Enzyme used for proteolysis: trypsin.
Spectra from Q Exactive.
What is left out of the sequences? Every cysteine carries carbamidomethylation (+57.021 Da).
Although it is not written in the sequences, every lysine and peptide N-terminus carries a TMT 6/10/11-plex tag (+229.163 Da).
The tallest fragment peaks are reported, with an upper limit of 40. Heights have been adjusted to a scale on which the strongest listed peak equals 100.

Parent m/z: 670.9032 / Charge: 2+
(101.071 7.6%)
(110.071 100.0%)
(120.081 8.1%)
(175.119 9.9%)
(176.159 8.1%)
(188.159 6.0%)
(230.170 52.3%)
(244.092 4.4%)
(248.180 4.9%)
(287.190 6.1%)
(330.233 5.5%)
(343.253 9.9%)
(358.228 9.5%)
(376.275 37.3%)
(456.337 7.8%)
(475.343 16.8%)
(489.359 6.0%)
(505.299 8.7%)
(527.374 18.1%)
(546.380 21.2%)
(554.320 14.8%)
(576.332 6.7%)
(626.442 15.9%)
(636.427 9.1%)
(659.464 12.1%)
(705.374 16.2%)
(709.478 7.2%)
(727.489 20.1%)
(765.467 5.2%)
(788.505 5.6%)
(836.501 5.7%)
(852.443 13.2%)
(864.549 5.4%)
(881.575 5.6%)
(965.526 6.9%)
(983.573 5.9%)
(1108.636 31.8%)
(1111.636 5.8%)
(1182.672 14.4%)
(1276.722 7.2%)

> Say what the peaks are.
y1+ +K 376.275, y2+ +L 489.359, y3+ +F 636.427, y4+ +E 765.467, y5+ +A 836.501, y6+ +F 983.573, b1+ +G 287.190, b2+ +A 358.228, b3+ +F 505.299, b4+ +A 576.332, b5+ +E 705.374, b6+ +F 852.443, b7+ +L 965.526, a2+ 330.233, imm F 120.081, cleaved tag 230.170

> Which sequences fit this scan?
1. GAFAEFLK - 0.99

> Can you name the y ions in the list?
y1, y2, y3, y4, y5 and y6.